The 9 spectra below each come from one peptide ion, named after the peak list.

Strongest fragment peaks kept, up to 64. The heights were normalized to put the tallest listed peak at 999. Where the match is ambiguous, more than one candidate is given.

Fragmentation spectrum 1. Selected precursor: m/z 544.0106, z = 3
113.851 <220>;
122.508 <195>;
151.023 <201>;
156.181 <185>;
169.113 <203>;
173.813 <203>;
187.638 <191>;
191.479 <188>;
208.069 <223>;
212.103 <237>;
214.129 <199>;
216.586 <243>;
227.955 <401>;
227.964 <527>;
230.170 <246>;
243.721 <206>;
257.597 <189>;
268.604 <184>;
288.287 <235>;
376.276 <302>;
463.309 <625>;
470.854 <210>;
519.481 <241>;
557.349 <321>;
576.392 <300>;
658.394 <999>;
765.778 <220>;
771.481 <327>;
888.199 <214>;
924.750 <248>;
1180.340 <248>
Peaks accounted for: 376.276 (y1+ +K(tmt)), 463.309 (y2+ +S), 576.392 (y3+ +I), 658.394 (b4+), 771.481 (b5+ +L), 230.170 (intact tag)
Leading candidate: (tmt)-VESLLVSPISK(tmt) (very high, 98%)
Precursor error: -1.2 ppm; Intensity explained: 32%; From protein: ATP-dependent RNA helicase DHX15 homolog (Dhx15, Q7K3M5); Order not fixed by the main ion series: V1-L4, V6-P8

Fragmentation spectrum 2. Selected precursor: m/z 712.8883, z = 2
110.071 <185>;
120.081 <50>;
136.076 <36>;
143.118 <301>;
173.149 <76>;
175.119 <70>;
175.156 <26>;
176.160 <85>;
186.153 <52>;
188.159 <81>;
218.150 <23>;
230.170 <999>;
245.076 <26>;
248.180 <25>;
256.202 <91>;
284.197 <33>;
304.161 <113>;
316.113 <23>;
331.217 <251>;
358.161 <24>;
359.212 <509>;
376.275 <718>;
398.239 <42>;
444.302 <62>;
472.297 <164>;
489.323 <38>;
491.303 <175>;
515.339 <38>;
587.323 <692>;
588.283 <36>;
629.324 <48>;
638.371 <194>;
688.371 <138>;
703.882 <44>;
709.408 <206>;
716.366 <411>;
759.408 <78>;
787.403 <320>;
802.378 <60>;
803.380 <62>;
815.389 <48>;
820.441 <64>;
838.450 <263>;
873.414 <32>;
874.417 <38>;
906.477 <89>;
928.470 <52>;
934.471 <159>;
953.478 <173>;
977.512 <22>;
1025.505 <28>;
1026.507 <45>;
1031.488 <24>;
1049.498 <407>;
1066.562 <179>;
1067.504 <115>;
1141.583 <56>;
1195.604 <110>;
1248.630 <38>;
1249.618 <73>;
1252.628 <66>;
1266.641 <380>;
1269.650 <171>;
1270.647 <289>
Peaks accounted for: 376.275 (y1+ +K(tmt)), 491.303 (y2+ +D), 638.371 (y3+ +F), 709.408 (y4+ +A), 838.450 (y5+ +E), 953.478 (y6+ +D), 1066.562 (y7+ +L), 359.212 (b1+ +(tmt)-E), 472.297 (b2+ +L), 587.323 (b3+ +D), 716.366 (b4+ +E), 787.403 (b5+ +A), 934.471 (b6+ +F), 1049.498 (b7+ +D), 820.441 (y5-H2O+), 1031.488 (b7-H2O+), 331.217 (a1+), 444.302 (a2+), 688.371 (a4+), 759.408 (a5+), 906.477 (a6+), 703.882 (prec-H2O++), 245.076 (int. DE), 316.113 (int. DEA), 358.161 (int. LDE), 120.081 (Imm-F), 230.170 (intact tag)
Leading candidate: (tmt)-ELDEAFDK(tmt) (very high, 99%)
Precursor error: +1.4 ppm; Intensity explained: 68%; From protein: Myosin heavy chain, non-muscle (zip, Q99323); Order not fixed by the main ion series: none

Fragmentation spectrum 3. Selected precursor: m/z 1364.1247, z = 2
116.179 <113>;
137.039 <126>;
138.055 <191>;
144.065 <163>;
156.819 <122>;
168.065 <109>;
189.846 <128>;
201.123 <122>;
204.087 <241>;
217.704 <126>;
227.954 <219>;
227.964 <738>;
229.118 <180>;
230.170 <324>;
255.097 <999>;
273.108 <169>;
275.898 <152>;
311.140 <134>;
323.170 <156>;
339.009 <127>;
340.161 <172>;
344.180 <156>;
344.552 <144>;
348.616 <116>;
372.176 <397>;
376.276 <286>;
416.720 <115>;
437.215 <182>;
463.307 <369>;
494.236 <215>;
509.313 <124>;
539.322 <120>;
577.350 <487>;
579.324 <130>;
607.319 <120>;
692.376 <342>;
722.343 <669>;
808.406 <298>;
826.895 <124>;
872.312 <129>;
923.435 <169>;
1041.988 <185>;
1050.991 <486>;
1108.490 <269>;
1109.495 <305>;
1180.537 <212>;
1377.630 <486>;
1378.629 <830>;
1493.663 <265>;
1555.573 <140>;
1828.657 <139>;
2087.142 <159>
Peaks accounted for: 376.276 (y1+ +K(tmt)), 463.307 (y2+ +S), 577.350 (y3+ +N), 692.376 (y4+ +D), 1108.490 (y8+), 1377.630 (y11+ +PTA), 144.065 (b1+ +(ac)-T), 273.108 (b2+ +E), 372.176 (b3+ +V), 255.097 (b2-H2O+), 344.180 (a3+), 323.170 (int. QPP), 340.161 (int. PQN), 437.215 (int. PPQN), 494.236 (int. PPQNG), 607.319 (int. PPQNGI), 230.170 (intact tag), 1109.495 (y8+ isotope)
Leading candidate: (ac)-TEVEQPPQNGIDPTAGEDDDNSK(tmt) (high, 90%)
Precursor error: -0.3 ppm; Intensity explained: 43%; From protein: Protein hu-li tai shao (hts, Q02645); Order not fixed by the main ion series: E4-D12, P13-A15, G16-D19

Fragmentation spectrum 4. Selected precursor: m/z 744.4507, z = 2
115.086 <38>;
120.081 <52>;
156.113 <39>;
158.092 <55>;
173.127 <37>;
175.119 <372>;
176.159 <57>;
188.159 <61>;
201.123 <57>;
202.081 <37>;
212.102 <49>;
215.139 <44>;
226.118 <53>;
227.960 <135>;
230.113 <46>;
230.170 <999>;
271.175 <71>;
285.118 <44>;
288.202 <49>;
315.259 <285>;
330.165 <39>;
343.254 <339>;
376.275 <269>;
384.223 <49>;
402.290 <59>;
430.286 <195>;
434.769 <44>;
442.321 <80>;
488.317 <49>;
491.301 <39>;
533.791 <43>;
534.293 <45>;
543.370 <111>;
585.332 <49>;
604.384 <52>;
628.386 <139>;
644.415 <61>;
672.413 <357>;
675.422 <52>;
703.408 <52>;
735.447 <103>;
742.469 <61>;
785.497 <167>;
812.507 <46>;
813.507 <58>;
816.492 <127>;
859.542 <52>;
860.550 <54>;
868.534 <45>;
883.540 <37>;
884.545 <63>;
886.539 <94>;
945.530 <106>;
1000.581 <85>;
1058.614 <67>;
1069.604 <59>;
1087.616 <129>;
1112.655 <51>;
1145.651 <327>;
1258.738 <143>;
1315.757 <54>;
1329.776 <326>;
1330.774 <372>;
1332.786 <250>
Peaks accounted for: 175.119 (y1+ +R), 288.202 (y2+ +L), 488.317 (y4+ +SL), 703.408 (y6+ +TN), 816.492 (y7+ +L), 945.530 (y8+ +E), 1058.614 (y9+ +I), 1145.651 (y10+ +S), 343.254 (b1+ +(tmt)-L), 430.286 (b2+ +S), 543.370 (b3+ +I), 672.413 (b4+ +E), 785.497 (b5+ +L), 886.539 (b6+ +T), 1000.581 (b7+ +N), 1087.616 (b8+ +S), 158.092 (y1-NH3+), 271.175 (y2-NH3+), 585.332 (y5-NH3+), 868.534 (b6-H2O+), 1069.604 (b8-H2O+), 315.259 (a1+), 402.290 (a2+), 644.415 (a4+), 735.447 (prec-H2O++), 173.127 (int. SI-CO), 201.123 (int. SI), 202.081 (int. NS), 215.139 (int. LT), 330.165 (int. SIE), 230.170 (intact tag)
Leading candidate: (tmt)-LSIELTNSLLR (very high, 99%)
Precursor error: -3.6 ppm; Intensity explained: 61%; From protein: Armadillo segment polarity protein (arm, P18824); Order not fixed by the main ion series: none

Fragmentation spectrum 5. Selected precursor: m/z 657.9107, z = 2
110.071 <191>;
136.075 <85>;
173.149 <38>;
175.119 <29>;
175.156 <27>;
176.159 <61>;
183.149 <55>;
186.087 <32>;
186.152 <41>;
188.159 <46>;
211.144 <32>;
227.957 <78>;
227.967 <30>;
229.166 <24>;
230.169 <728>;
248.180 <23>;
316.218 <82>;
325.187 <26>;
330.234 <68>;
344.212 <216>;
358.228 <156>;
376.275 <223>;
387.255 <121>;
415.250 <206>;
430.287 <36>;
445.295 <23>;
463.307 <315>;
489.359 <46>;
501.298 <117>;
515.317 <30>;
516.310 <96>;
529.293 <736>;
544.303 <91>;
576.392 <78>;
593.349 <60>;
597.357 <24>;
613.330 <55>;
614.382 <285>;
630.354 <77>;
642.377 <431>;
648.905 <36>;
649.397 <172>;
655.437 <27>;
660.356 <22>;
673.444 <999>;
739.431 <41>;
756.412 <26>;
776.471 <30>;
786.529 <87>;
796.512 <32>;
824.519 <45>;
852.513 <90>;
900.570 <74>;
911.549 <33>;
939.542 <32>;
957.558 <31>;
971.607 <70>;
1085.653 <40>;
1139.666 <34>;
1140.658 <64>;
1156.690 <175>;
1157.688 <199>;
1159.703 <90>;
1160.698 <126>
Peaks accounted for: 376.275 (y1+ +K(tmt)), 463.307 (y2+ +S), 576.392 (y3+ +I), 673.444 (y4+ +P), 786.529 (y5+ +L), 900.570 (y6+ +N), 971.607 (y7+ +A), 344.212 (b1+ +(tmt)-N), 415.250 (b2+ +A), 529.293 (b3+ +N), 642.377 (b4+ +L), 739.431 (b5+ +P), 852.513 (b6+ +I), 939.542 (b7+ +S), 445.295 (y2-H2O+), 655.437 (y4-H2O+), 316.218 (a1+), 387.255 (a2+), 501.298 (a3+), 614.382 (a4+), 824.519 (a6+), 911.549 (a7+), 648.905 (prec-H2O++), 649.397 (prec-NH3++), 183.149 (int. LP-CO), 186.087 (int. AN), 211.144 (int. LP), 325.187 (int. NLP), 230.169 (intact tag)
Leading candidate: (tmt)-NANLPISK(tmt) (very high, 99%)
Precursor error: -0.3 ppm; Intensity explained: 70%; Order not fixed by the main ion series: none

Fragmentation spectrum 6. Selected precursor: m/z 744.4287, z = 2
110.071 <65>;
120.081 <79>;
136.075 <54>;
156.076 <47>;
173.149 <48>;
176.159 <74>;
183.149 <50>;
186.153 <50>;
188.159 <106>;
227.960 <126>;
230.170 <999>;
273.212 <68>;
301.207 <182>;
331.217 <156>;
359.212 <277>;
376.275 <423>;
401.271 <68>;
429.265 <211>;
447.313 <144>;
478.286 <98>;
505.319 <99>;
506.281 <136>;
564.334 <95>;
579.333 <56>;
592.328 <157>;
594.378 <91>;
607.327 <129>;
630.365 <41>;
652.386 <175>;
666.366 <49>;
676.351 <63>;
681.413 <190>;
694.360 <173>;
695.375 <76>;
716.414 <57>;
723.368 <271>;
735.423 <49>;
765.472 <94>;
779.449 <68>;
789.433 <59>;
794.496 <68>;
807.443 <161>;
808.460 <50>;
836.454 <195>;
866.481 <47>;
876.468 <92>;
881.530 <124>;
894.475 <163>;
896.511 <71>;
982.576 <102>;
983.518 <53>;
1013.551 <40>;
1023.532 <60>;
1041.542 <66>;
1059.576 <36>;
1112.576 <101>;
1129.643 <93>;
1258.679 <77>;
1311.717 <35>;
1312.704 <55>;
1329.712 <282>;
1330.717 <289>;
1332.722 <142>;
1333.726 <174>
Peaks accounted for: 376.275 (y1+ +K(tmt)), 447.313 (y2+ +A), 594.378 (y3+ +F), 681.413 (y4+ +S), 794.496 (y5+ +L), 881.530 (y6+ +S), 982.576 (y7+ +T), 1129.643 (y8+ +F), 359.212 (b1+ +(tmt)-E), 506.281 (b2+ +F), 607.327 (b3+ +T), 694.360 (b4+ +S), 807.443 (b5+ +L), 894.475 (b6+ +S), 1041.542 (b7+ +F), 1112.576 (b8+ +A), 676.351 (b4-H2O+), 789.433 (b5-H2O+), 876.468 (b6-H2O+), 1023.532 (b7-H2O+), 331.217 (a1+), 478.286 (a2+), 579.333 (a3+), 666.366 (a4+), 779.449 (a5+), 866.481 (a6+), 1013.551 (a7+), 735.423 (prec-H2O++), 120.081 (Imm-F), 230.170 (intact tag)
Leading candidate: (tmt)-EFTSLSFAK(tmt) (very high, 99%)
Precursor error: -0.6 ppm; Intensity explained: 54%; From protein: UDP-glucose:glycoprotein glucosyltransferase (Uggt, Q09332); Order not fixed by the main ion series: none

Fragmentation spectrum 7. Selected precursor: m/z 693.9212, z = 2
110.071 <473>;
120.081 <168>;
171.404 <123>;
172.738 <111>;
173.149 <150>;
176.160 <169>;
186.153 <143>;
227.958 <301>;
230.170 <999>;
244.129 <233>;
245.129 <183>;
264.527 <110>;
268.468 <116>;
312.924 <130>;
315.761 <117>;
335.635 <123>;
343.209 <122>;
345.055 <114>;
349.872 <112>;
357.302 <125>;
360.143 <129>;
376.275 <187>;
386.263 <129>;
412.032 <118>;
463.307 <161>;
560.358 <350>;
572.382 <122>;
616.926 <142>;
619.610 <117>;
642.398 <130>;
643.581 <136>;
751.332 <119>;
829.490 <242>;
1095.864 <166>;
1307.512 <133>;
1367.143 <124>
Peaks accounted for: 376.275 (y1+ +K(tmt)), 463.307 (y2+ +S), 560.358 (y3+ +P), 386.263 (b2+ +(tmt)-GV), 230.170 (intact tag)
Leading candidate: (tmt)-GVNVLDPSK(tmt) (high, 90%)
Precursor error: -0.4 ppm; Intensity explained: 28%; From protein: Cytosolic Prostaglandin E synthase (cPges, Q9VH95); Order not fixed by the main ion series: G1-V2, N3-D6

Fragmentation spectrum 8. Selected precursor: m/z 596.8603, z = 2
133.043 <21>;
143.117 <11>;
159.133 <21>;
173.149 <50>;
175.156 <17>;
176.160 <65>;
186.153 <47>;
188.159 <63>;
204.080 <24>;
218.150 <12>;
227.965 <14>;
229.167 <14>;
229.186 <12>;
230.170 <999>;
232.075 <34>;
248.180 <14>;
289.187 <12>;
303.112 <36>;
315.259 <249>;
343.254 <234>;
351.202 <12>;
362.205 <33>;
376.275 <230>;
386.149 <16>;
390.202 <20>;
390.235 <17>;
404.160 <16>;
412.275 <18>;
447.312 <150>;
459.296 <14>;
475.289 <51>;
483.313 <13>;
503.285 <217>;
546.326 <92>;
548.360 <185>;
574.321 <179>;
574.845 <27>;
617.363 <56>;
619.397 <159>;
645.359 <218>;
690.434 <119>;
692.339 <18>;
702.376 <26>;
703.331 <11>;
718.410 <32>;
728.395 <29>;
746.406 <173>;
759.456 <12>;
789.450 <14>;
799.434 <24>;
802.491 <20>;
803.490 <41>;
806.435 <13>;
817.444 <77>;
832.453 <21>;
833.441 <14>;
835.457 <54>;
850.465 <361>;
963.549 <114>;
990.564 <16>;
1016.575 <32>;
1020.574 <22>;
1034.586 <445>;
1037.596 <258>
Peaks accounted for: 376.275 (y1+ +K(tmt)), 447.312 (y2+ +A), 548.360 (y3+ +T), 619.397 (y4+ +A), 690.434 (y5+ +A), 850.465 (y6+ +C(cam)), 343.254 (b1+ +(tmt)-I), 503.285 (b2+ +C(cam)), 574.321 (b3+ +A), 645.359 (b4+ +A), 746.406 (b5+ +T), 817.444 (b6+ +A), 832.453 (y6-H2O+), 833.441 (y6-NH3+), 728.395 (b5-H2O+), 799.434 (b6-H2O+), 315.259 (a1+), 475.289 (a2+), 546.326 (a3+), 617.363 (a4+), 718.410 (a5+), 789.450 (a6+), 204.080 (int. C(cam)A-CO), 232.075 (int. C(cam)A), 303.112 (int. C(cam)AA), 404.160 (int. C(cam)AAT), 133.043 (Imm-C(cam)), 230.170 (intact tag)
Leading candidate: (tmt)-IC(cam)AATAK(tmt) (very high, 99%)
Precursor error: +0.8 ppm; Intensity explained: 71%; From protein: Dumpy, isoform Q (dpy, M9PB30); Order not fixed by the main ion series: none

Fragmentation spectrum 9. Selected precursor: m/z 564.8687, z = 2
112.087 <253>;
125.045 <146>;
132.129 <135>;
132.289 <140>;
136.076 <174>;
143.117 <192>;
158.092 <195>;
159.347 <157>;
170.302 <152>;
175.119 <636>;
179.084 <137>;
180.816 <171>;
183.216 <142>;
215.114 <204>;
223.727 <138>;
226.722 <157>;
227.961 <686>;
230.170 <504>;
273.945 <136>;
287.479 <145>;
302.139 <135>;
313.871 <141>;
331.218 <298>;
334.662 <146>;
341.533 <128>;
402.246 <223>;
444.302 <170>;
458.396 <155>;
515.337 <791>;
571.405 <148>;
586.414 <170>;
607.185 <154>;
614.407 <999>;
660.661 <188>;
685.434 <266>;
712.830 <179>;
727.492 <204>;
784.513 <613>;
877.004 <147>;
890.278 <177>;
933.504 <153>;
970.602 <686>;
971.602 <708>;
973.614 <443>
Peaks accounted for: 175.119 (y1+ +R), 402.246 (y4+ +GLG), 685.434 (y7+ +AVL), 331.218 (b1+ +(tmt)-T), 444.302 (b2+ +L), 515.337 (b3+ +A), 614.407 (b4+ +V), 727.492 (b5+ +L), 784.513 (b6+ +G), 158.092 (y1-NH3+), 215.114 (y2-NH3+), 586.414 (a4+), 112.087 (Imm-R-NH3), 230.170 (intact tag)
Leading candidate: (tmt)-TLAVLGLGR (very high, 99%)
Precursor error: -0.1 ppm; Intensity explained: 46%; From protein: GH03305p (Phgdh, Q9VKI8); Order not fixed by the main ion series: L7-G8

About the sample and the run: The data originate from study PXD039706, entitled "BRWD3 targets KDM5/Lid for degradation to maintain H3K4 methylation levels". organism=Drosophila melanogaster. Proteolytic enzyme: trypsin. Tandem mass spectra were obtained on Orbitrap Fusion by means of HCD fragmentation.